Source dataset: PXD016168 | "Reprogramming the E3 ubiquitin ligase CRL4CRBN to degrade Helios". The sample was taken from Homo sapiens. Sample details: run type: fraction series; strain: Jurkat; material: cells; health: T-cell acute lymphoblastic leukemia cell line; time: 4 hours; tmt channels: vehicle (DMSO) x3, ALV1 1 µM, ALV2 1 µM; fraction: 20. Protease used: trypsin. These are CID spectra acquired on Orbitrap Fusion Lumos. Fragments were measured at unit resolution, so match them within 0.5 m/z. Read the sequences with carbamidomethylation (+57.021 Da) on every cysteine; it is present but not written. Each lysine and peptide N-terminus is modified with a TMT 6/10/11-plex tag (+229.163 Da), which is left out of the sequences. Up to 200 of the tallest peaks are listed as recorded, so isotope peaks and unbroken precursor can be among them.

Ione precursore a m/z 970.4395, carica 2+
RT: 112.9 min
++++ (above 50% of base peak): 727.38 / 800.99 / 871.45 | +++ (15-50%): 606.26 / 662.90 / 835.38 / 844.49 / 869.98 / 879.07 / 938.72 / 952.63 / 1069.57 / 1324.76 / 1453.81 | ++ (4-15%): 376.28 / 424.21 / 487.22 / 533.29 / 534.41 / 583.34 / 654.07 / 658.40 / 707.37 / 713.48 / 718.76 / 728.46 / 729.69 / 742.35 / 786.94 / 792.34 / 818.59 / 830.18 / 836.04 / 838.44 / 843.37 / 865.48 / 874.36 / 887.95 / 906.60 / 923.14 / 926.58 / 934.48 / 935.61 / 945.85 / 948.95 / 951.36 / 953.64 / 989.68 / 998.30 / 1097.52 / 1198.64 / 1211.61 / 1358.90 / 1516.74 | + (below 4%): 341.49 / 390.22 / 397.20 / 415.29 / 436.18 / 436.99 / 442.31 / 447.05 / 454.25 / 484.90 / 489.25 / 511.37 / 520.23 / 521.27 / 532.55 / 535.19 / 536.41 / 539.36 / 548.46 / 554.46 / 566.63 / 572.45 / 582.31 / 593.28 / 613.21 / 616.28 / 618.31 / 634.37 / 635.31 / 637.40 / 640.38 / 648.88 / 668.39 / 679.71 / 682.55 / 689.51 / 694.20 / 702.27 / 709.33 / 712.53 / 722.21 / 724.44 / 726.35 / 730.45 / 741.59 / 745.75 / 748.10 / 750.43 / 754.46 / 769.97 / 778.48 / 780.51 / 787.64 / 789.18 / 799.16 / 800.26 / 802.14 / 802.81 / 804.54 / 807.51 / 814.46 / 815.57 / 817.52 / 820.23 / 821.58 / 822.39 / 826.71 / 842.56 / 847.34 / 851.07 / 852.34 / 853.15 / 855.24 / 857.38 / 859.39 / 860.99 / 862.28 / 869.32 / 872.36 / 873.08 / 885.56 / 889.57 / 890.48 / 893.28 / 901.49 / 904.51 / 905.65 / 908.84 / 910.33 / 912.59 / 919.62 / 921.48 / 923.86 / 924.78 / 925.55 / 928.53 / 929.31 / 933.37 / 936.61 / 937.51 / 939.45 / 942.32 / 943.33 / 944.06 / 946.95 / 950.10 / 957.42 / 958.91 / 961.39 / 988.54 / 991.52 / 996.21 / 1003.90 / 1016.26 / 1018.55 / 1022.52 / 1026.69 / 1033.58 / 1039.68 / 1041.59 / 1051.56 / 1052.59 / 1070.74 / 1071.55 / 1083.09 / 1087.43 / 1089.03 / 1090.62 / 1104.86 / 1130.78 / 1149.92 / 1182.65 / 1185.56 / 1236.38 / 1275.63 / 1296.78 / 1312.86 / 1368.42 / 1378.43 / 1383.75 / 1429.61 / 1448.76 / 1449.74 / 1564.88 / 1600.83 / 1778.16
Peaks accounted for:
487.22,y4+
616.28,y5+ +E
1069.57,y9+
1198.64,y10+ +E
1516.74,y13+ +SAC
511.37,b3+ +GHS
582.31,b4+ +A
742.35,b5+ +C
871.45,b6+ +E
1097.52,b8+ +PE
1211.61,b9+ +N
606.26,b9++
1324.76,b10+ +L
662.90,b10++
1453.81,b11+ +E
727.38,b11++
800.99,b12++ +F
844.49,b13++ +S
887.95,b14++ +S
1051.56,y9-H2O+
879.07,b14-H2O++
872.36,b6+ isotope
1070.74,y9+ isotope
ID: GHSACEPENLEFSSF
Confidence: secure, 99%
Runners-up: none
Modifications: only the fixed ones
Molecular formula: C81[13C]4H123N20[15N]O29S
Calculated mass: 1938.8621 Da
Precursor mass error: +1.2 ppm
Explained intensity: 44%
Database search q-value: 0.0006
From protein: RNA-binding protein NOB1 (NOB1, Q9ULX3)
Residues: 143-157
Measured neutral mass: 1938.864 Da
Order not shown by the fragments: G1-H2, P7-E8